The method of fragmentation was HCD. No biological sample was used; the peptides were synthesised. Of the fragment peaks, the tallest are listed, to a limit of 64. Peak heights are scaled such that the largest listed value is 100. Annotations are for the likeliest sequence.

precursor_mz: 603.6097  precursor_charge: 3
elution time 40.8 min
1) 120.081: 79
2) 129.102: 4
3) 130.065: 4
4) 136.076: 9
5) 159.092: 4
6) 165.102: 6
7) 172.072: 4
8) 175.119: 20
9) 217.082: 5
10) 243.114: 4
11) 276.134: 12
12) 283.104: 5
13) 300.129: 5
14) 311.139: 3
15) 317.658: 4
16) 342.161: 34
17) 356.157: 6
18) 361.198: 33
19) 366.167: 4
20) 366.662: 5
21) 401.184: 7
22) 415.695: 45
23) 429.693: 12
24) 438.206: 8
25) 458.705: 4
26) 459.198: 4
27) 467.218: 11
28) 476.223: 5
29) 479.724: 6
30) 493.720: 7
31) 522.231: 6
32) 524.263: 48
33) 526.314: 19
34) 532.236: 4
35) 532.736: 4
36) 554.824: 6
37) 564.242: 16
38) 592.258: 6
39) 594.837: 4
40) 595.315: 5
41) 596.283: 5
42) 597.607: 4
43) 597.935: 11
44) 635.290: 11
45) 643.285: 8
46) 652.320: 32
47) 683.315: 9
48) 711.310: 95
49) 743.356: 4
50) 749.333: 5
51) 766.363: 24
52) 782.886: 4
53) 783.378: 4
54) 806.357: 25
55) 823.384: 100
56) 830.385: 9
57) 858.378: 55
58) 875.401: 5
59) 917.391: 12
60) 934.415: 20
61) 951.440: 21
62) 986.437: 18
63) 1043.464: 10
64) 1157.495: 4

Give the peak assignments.
175.119 [y1+ +R], 361.198 [y2+ +W], 524.263 [y3+ +Y], 652.320 [y4+ +Q], 766.363 [y5+ +N], 823.384 [y6+ +G], 951.440 [y7+ +Q], 476.223 [y7++], 782.886 [y11++], 564.242 [b4+], 711.310 [b5+ +F], 356.157 [b5++], 858.378 [b6+ +F], 429.693 [b6++], 986.437 [b7+ +Q], 493.720 [b7++], 1043.464 [b8+ +G], 522.231 [b8++], 1157.495 [b9+ +N], 643.285 [b10++ +Q], 635.290 [y4-NH3+], 749.333 [y5-NH3+], 806.357 [y6-NH3+], 934.415 [y7-NH3+], 217.082 [a2+], 683.315 [a5+], 830.385 [a6+], 597.607 [parent-H2O+++], 597.935 [parent-NH3+++], 172.072 [internal GN], 276.134 [internal FQ], 300.129 [internal QGN], 311.139 [internal YF], 596.283 [internal ERYF], 120.081 [F immonium], 136.076 [Y immonium], 159.092 [W immonium]

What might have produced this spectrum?
DERYFFQGNQYWR
Estimated confidence: 99%

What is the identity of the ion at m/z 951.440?
m/z 951.440, ion y7+, the last 7 residues (QGNQYWR), charge 1+.